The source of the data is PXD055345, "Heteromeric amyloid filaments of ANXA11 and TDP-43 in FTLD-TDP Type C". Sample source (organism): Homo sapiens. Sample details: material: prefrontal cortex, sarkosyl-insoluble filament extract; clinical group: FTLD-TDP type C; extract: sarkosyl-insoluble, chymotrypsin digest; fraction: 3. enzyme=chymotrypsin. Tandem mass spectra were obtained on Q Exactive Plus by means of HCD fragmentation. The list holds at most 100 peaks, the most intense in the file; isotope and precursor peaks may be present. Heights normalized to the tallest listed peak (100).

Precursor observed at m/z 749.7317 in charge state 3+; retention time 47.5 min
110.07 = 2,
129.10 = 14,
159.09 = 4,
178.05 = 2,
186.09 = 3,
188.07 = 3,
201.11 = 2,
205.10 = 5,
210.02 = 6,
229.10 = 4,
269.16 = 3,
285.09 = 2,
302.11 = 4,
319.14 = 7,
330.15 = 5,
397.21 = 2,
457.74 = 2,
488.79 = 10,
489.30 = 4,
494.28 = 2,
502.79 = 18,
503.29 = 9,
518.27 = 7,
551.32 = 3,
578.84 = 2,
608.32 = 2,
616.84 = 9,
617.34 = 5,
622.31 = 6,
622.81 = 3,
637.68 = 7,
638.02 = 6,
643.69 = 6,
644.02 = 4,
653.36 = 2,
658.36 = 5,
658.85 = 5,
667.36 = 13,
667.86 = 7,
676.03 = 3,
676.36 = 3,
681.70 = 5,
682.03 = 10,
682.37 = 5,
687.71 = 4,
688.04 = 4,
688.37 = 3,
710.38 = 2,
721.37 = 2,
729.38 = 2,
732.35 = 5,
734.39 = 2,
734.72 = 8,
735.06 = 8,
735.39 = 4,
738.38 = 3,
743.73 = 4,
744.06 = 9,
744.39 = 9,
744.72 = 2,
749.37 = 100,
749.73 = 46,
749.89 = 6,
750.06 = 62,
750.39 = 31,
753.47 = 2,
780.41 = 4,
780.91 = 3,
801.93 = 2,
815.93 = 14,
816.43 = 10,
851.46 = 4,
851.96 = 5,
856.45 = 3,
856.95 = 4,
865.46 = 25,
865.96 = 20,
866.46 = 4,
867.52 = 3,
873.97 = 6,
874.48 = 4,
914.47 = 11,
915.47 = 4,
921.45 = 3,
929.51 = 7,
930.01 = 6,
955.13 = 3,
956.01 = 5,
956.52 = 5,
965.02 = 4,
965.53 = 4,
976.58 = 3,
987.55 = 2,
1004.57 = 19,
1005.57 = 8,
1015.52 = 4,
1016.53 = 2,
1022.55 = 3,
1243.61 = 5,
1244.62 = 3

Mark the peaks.
205.10  y1 +W
319.14  y2 +N
518.27  y4 +KA
914.47  y8
457.74  y8^2
1015.52  y9 +T
1243.61  y11 +PM
622.31  y11^2
753.47  b7
867.52  b8 +N
1004.57  b9 +H
502.79  b9^2
551.32  b10^2 +P
616.84  b11^2 +M
667.36  b12^2 +T
780.41  b14^2 +PE
815.93  b15^2 +A
865.46  b16^2 +V
929.51  b17^2 +K
965.02  b18^2 +A
302.11  y2-NH3
987.55  b9-NH3
494.28  b9-NH3^2
608.32  b11-NH3^2
658.36  b12-H2O^2
856.45  b16-H2O^2
956.01  b18-H2O^2
976.58  a9
743.73  precursor-H2O^3
744.06  precursor-NH3^3
749.73  precursor^3
186.09  internal-AN
201.11  internal-PM-CO
229.10  internal-PM
330.15  internal-PMT
397.21  internal-PEAV
110.07  immonium H
159.09  immonium W
503.29  b9^2 isotope
617.34  b11^2 isotope
622.81  y11^2 isotope
658.85  b12-H2O^2 isotope
667.86  b12^2 isotope
744.39  precursor-NH3^3 isotope
744.72  precursor-NH3^3 2nd isotope
750.06  precursor^3 isotope
780.91  b14^2 isotope
816.43  b15^2 isotope
856.95  b16-H2O^2 isotope
865.96  b16^2 isotope
866.46  b16^2 2nd isotope
915.47  y8 isotope
930.01  b17^2 isotope
956.52  b18-H2O^2 isotope
965.53  b18^2 isotope
1005.57  b9 isotope
1016.53  y9 isotope
1244.62  y11 isotope

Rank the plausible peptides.
GAIVRQKNHPMTPEAVKANW
Confidence in the match: very high